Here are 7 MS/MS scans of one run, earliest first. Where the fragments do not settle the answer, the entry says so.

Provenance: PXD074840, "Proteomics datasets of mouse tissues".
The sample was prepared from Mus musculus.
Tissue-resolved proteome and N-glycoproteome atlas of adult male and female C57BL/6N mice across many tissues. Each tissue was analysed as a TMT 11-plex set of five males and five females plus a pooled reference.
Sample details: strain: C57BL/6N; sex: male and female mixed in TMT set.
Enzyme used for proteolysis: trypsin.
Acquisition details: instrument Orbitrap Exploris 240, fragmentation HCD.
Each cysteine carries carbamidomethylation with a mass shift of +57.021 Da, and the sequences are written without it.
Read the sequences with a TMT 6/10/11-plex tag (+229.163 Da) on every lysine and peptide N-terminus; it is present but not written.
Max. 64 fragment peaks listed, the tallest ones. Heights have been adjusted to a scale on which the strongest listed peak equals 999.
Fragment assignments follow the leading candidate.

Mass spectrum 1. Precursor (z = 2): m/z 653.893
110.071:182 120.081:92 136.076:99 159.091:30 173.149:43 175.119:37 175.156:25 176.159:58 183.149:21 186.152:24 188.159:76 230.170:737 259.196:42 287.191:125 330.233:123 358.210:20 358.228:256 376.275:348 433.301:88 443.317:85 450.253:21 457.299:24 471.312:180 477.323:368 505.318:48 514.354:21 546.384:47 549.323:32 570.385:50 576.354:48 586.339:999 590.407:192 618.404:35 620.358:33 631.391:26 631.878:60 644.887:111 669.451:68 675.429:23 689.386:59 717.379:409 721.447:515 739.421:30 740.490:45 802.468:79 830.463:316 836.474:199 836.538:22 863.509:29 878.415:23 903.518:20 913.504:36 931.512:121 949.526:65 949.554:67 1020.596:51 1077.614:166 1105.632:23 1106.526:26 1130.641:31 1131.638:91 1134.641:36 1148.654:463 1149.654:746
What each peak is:
y1+ +K: 376.275
y2+ +T: 477.323
y3+ +L: 590.407
y4+ +M: 721.447
y5+ +D: 836.474
y6+ +L: 949.554
y7+ +A: 1020.596
b1+ +G: 287.191
b2+ +A: 358.228
b3+ +L: 471.312
b4+ +D: 586.339
b5+ +M: 717.379
b6+ +L: 830.463
b7+ +T: 931.512
b7-H2O+: 913.504
a1+: 259.196
a2+: 330.233
a3+: 443.317
a5+: 689.386
a6+: 802.468
a7+: 903.518
precursor-H2O++: 644.887
tag ion: 230.170
Ranking:
1) GALDMLTK, 99%
Molecular formula: C52[13C]8H105N11[15N]2O16S
Calculated monoisotopic mass: 1305.7732 Da
Backbone bonds with an ion: 7 of 7
Organism: Mus musculus

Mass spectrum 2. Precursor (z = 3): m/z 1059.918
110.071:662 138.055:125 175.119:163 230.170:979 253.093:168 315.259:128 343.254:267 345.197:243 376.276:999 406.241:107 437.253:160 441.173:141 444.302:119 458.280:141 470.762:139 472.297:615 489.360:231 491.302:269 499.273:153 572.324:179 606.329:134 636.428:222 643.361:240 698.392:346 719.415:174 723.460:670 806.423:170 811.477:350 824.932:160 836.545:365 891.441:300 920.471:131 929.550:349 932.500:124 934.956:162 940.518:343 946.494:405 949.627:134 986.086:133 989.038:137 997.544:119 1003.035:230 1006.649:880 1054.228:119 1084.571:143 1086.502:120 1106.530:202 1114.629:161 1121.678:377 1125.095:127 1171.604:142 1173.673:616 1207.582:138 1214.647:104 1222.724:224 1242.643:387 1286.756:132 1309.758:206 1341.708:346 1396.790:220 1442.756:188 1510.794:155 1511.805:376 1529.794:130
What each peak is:
y1+ +K: 376.276
y2+ +D: 491.302
y3+ +D: 606.329
y4+ +I: 719.415
y6+ +PI: 929.550
y8+ +PF: 1173.673
y9+ +L: 1286.756
y13++: 986.086
b1+ +D: 345.197
b2+ +I: 458.280
b3+ +N: 572.324
b4+ +A: 643.361
b5+ +Y: 806.423
b6+ +N: 920.471
b8+ +GE: 1106.530
b9+ +T: 1207.582
b13++: 946.494
b14++ +L: 1003.035
b16++ +PF: 1125.095
tag ion: 230.170
Ranking:
1) DINAYNGETPTEKLPFPIIDDK, 99%
Molecular formula: C136[13C]12H232N29[15N]3O44
Calculated monoisotopic mass: 3176.7214 Da
Backbone bonds with an ion: 15 of 21
Organism: Mus musculus

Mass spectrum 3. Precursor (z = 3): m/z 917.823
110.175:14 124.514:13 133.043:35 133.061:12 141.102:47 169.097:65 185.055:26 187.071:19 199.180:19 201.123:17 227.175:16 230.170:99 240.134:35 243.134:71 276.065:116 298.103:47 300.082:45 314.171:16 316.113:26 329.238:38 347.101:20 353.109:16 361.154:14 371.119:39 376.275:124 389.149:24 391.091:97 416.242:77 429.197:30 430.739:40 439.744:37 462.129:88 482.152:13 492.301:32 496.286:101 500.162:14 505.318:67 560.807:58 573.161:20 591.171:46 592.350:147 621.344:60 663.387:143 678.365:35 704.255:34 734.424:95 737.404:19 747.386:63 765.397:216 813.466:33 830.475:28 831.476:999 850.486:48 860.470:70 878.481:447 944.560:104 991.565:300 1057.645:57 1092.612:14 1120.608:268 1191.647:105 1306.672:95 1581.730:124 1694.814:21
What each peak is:
y1+ +K: 376.275
y2+ +E: 505.318
y3+ +S: 592.350
y4+ +A: 663.387
y5+ +A: 734.424
y6+ +P: 831.476
y6++: 416.242
y7+ +I: 944.560
y8+ +L: 1057.645
b1+ +V: 329.238
b2+ +Y: 492.301
b3+ +E: 621.344
b4+ +G: 678.365
b5+ +S: 765.397
b6+ +I: 878.481
b7+ +L: 991.565
b8+ +E: 1120.608
b9+ +A: 1191.647
b10+ +D: 1306.672
b12+ +CD: 1581.730
b13+ +I: 1694.814
y6-H2O+: 813.466
b5-H2O+: 747.386
b6-H2O+: 860.470
a5+: 737.404
a6+: 850.486
a8+: 1092.612
int. PA-CO: 141.102
int. PA: 169.097
int. EG: 187.071
int. IL-CO: 199.180
int. SI: 201.123
int. IL: 227.175
int. PAA: 240.134
int. LE: 243.134
int. DC: 276.065
int. EAD-H2O: 298.103
int. LEA: 314.171
int. EAD: 316.113
int. ADC: 347.101
int. CDI: 389.149
int. DCD: 391.091
int. LEAD: 429.197
int. ADCD: 462.129
immonium C(cam): 133.043
tag ion: 230.170
Ranking:
1) VYEGSILEADCDILIPAASEK, 99%
Molecular formula: C116[13C]8H201N25[15N]2O40S
Calculated monoisotopic mass: 2750.4454 Da
Backbone bonds with an ion: 19 of 20
Organism: Mus musculus

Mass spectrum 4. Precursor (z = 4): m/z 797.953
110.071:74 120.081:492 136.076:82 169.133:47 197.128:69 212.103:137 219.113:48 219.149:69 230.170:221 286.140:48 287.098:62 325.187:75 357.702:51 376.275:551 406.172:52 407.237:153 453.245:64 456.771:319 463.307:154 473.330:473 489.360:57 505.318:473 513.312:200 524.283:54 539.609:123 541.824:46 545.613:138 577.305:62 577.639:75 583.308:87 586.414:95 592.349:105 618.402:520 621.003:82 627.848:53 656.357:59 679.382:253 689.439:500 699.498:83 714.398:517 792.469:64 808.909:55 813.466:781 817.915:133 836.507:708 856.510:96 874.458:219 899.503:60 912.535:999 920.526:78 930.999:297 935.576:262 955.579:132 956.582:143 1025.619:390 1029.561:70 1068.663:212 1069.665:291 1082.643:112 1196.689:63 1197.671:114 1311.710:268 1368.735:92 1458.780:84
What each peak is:
y1+ +K: 376.275
y2+ +S: 463.307
y3+ +E: 592.349
y4+ +S: 679.382
y5+ +L: 792.469
y7+ +GA: 920.526
b10++: 817.915
b10+++: 545.613
b11++ +I: 874.458
b11+++: 583.308
b12++ +I: 930.999
b12+++: 621.003
b10-H2O++: 808.909
immonium H: 110.071
immonium F: 120.081
tag ion: 230.170
Ranking:
1) AMESHKDEFTIIPVLVGALSESK, 90%
Molecular formula: C135[13C]12H241N30[15N]3O42S
Calculated monoisotopic mass: 3187.7771 Da
Backbone bonds with an ion: 9 of 22
Organism: Mus musculus
Likely co-fragmented peptide: LNAGEVVIGDGGFVFALEK, 3+, precursor 798.45. Ions: y2+ 505.318, y3+ 618.402, y4+ 689.439, b5+ 714.398, b6+ 813.466, y5+ 836.507, b7+ 912.535, y6+ 935.576, b8+ 1025.619, b9+ 1082.643, y9+ 1196.689, b10+ 1197.671, b12+ 1311.710, y11+ 1368.735, b13+ 1458.780

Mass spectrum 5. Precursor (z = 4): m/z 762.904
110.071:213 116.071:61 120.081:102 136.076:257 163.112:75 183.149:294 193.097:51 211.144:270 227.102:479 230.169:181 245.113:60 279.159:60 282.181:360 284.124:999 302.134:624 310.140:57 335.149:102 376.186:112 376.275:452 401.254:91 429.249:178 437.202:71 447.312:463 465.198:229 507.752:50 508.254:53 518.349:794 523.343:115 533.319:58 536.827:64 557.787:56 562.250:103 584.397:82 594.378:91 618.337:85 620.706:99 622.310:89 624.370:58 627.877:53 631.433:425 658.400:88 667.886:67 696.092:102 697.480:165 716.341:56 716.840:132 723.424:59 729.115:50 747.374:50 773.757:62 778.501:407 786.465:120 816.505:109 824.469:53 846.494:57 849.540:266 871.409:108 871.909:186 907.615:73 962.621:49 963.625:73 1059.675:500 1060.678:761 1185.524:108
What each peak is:
y9+: 1185.524
b7++: 533.319
b9-H2O++: 624.370
b10-H2O++: 667.886
immonium H: 110.071
immonium F: 120.081
immonium Y: 136.076
tag ion: 230.169
Ranking:
1) VILHPEFLSSTSPLLPMDYEEFVR, 60%

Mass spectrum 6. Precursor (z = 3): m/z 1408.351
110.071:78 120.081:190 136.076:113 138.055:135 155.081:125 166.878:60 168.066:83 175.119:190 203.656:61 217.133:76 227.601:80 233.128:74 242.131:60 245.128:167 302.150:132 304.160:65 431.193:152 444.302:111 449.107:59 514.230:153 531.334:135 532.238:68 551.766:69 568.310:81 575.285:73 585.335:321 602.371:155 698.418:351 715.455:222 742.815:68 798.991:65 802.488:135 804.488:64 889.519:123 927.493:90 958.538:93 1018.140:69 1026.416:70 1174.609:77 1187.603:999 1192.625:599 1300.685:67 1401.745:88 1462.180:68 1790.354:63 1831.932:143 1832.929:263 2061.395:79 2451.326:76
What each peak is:
y1+ +R: 175.119
y2+ +E: 304.160
y5+ +PAL: 585.335
y6+ +L: 698.418
y8+ +ND: 927.493
y10+ +PY: 1187.603
y11+ +I: 1300.685
y12+ +T: 1401.745
y16+: 1831.932
b2+ +TL: 444.302
b3+ +S: 531.334
b4+ +A: 602.371
b5+ +I: 715.455
b6+ +S: 802.488
b7+ +S: 889.519
b10+ +STD: 1192.625
y5-NH3+: 568.310
b8-H2O+: 958.538
b10-H2O+: 1174.609
int. GP: 155.081
int. PF-CO: 217.133
int. PF: 245.128
int. FGP: 302.150
int. PGFE: 431.193
int. PGFET: 532.238
immonium F: 120.081
immonium Y: 136.076
y16+ M+1: 1832.929
Ranking:
1) TLSAISSSTDPTSYDGFGPFMPGFETIPYNDLPALER, 90%
Molecular formula: C188[13C]4H285N42[15N]O62S
Calculated monoisotopic mass: 4222.0295 Da
Backbone bonds with an ion: 16 of 36
Organism: Mus musculus

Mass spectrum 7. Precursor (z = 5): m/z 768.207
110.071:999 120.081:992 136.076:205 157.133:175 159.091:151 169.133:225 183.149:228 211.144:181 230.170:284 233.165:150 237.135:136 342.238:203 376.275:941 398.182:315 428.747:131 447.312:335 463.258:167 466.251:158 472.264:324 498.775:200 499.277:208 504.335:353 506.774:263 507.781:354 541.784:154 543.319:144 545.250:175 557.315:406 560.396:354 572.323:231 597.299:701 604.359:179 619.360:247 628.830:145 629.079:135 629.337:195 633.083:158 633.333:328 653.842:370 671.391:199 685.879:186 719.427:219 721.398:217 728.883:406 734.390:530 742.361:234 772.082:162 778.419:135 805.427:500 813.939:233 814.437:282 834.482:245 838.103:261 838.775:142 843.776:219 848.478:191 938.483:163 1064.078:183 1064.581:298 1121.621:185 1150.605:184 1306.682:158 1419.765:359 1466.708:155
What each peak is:
y1+ +K: 376.275
y2+ +Q: 504.335
y3+ +D: 619.360
y4+ +D: 734.390
y5+ +A: 805.427
b5+: 719.427
b6++ +H: 428.747
b7++ +S: 472.264
b8++ +A: 507.781
b9++ +V: 557.315
b12++ +VED: 728.883
b13++ +V: 778.419
b14++ +A: 813.939
b21+++: 843.776
b7-H2O++: 463.258
b8-H2O++: 498.775
immonium H: 110.071
immonium F: 120.081
immonium W: 159.091
tag ion: 230.170
b8-H2O++ M+1: 499.277
b14++ M+1: 814.437
Ranking:
1) AIFTGHSAVVEDVAWHLLHESLFGSVADDQK, 90%
Molecular formula: C169[13C]8H268N42[15N]2O51
Calculated monoisotopic mass: 3835.9939 Da
Backbone bonds with an ion: 14 of 30
Organism: Mus musculus